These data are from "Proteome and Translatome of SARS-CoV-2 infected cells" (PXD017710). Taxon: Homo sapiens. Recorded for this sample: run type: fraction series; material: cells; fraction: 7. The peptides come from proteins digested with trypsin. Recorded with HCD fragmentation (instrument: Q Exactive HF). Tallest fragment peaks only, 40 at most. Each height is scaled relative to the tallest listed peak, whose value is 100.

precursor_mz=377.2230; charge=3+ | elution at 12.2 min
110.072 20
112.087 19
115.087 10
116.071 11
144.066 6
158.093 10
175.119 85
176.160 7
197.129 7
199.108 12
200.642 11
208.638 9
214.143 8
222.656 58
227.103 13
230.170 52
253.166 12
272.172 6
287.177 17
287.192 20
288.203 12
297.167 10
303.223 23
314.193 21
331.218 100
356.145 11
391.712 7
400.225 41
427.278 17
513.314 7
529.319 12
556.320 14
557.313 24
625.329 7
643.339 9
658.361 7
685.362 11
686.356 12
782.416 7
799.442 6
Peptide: [TMT6plex]-TPEEIRR
Conf.: 60%
Runners-up: [TMT6plex]-TPEELRR - 35%
These differ only by I and L, which have the same mass.
Precursor neutral mass: 1128.647 Da
Explained peaks, assuming the first: immonium R-NH3 = 112.087, y(1)-NH3 = 158.093, y(1) = 175.119, internal PE-CO = 199.108, y(3)-NH3²⁺ = 214.143, y(3)²⁺ = 222.656, internal PE = 227.103, cleaved tag = 230.170, y(4)²⁺ = 287.177, a(1) = 303.223, y(2)-NH3 = 314.193, b(1) = 331.218, internal PEE = 356.145, y(6)-NH3²⁺ = 391.712, y(6)²⁺ = 400.225, y(3)-NH3 = 427.278, a(3) = 529.319, y(4)-NH3 = 556.320, b(3) = 557.313, internal PEEIR = 625.329, a(4) = 658.361, y(5)-NH3 = 685.362, b(4) = 686.356, y(6)-NH3 = 782.416, b(5) = 799.442